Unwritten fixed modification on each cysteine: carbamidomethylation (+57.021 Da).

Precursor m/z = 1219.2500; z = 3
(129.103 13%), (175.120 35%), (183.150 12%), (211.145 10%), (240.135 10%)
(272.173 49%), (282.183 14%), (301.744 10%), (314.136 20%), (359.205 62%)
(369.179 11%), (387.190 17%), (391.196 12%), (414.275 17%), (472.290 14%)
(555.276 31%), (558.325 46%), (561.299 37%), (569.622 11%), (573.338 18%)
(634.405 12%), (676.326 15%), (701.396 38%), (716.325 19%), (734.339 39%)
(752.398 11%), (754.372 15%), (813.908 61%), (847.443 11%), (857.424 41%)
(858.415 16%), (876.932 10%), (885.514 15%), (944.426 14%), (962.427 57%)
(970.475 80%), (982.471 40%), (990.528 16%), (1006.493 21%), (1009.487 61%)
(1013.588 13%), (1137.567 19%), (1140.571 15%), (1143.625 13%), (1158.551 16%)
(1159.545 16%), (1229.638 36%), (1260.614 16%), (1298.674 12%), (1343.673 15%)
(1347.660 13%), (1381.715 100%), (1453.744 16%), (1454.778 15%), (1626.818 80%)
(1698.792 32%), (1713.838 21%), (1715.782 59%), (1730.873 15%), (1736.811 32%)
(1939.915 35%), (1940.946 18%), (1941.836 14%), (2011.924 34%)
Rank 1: EKEPSYPMPVQETQAPESPGENSEQALQTLSPR selected as M+1 (fair)
Observed mass: 3654.728 Da (M+1 peak)
Interpreted peaks:
175.120	y(1)
272.173	y(2)
359.205	y(3)
472.290	y(4)
573.338	y(5)
701.396	y(6)
885.514	y(8)
1013.588	y(9)
1229.638	y(11)
1343.673	y(12)
1626.818	y(15)
813.908	y(15)²⁺
1713.838	y(16)
857.424	y(16)²⁺
1939.915	y(18)
970.475	y(18)²⁺
387.190	b(3)
734.339	b(6)
962.427	b(8)
1158.551	b(10)
1715.782	b(15)
858.415	b(15)²⁺
240.135	b(2)-H2O
369.179	b(3)-H2O
716.325	b(6)-H2O
944.426	b(8)-H2O
1698.792	b(15)-NH3
2011.924	b(18)-NH3
314.136	int. EPS
555.276	int. PVQET
1159.545	b(10) isotope

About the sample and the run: Organism(s): Homo sapiens. Sample conditions: material: cell line. The proteins had been digested by trypsin. Fragmentation used: HCD.